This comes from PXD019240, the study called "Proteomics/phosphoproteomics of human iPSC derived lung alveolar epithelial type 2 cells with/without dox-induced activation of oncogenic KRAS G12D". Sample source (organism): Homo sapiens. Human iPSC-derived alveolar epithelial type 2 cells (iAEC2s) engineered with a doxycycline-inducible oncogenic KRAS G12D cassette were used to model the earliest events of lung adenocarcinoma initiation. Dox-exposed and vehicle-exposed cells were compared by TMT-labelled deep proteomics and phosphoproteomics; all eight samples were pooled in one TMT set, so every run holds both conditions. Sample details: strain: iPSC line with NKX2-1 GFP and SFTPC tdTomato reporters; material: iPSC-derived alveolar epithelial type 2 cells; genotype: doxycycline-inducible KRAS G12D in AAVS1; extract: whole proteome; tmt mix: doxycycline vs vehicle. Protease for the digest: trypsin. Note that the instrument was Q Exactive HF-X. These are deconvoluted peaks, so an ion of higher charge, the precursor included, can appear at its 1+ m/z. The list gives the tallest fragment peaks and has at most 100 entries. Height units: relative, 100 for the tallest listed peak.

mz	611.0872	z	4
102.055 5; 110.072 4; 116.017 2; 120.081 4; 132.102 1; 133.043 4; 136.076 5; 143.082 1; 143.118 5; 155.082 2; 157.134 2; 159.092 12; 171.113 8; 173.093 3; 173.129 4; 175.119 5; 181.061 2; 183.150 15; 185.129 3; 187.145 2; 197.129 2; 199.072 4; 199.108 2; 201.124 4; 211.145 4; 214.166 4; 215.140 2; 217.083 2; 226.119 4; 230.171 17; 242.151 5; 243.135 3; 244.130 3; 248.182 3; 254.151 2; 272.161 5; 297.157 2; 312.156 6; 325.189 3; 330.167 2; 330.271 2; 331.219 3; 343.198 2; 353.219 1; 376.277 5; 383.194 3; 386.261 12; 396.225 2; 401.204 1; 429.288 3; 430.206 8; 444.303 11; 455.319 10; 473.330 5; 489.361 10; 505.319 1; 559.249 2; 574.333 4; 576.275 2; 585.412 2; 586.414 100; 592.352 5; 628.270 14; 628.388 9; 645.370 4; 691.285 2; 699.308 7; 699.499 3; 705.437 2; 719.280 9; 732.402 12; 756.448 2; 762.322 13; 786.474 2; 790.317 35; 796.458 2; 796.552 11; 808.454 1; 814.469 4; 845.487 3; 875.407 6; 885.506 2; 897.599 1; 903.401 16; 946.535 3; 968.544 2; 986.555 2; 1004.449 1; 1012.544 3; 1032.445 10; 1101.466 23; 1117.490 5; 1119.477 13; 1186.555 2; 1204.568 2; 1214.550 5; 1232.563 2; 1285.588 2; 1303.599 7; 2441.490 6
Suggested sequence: RGTDEC[Carbamidomethyl]AIESIAVAATPIPK[TMT6plex]L 99%
Precursor mass error: -0.1 ppm | Intensity explained: 68% | From protein: Dipeptidyl peptidase 1 (CTSC, P53634) | Location: 443-463 | Protein's organism: Homo sapiens | Stretches of unproven order: R1-D4, V13-A15
Identified fragments:
- 102.055: imm E
- 132.102: y1
- 133.043: imm C(cam)
- 143.082: internal AA
- 143.118: internal AV-CO
- 155.082: internal AT-H2O
- 157.134: internal AI-CO
- 171.113: internal AV
- 173.093: internal AT
- 173.129: internal SI-CO
- 183.150: internal PI-CO
- 185.129: internal AI
- 199.072: internal TD-H2O
- 199.108: internal TP
- 201.124: internal SI
- 211.145: internal PI
- 215.140: internal IE-CO
- 217.083: internal TD
- 226.119: internal AAT-H2O
- 230.171: cleaved tag
- 242.151: internal AVA
- 243.135: internal IE
- 244.130: internal AAT
- 254.151: internal SIA-H2O
- 272.161: internal SIA
- 312.156: internal IES-H2O
- 330.167: internal IES
- 343.198: internal VAAT
- 401.204: internal AIES
- 430.206: b4
- 455.319: internal PK[TMT6plex]
- 489.361: y2
- 559.249: b5
- 586.414: y3
- 691.285: a6
- 699.499: y4
- 719.280: b6
- 762.322: a7
- 790.317: b7
- 796.552: y5
- 875.407: a8
- 897.599: y6
- 903.401: b8
- 1004.449: a9
- 1032.445: b9
- 1101.466: b10-H2O
- 1119.477: b10
- 1204.568: a11
- 1214.550: b11-H2O
- 1232.563: b11
- 1285.588: b12-H2O
- 1303.599: b12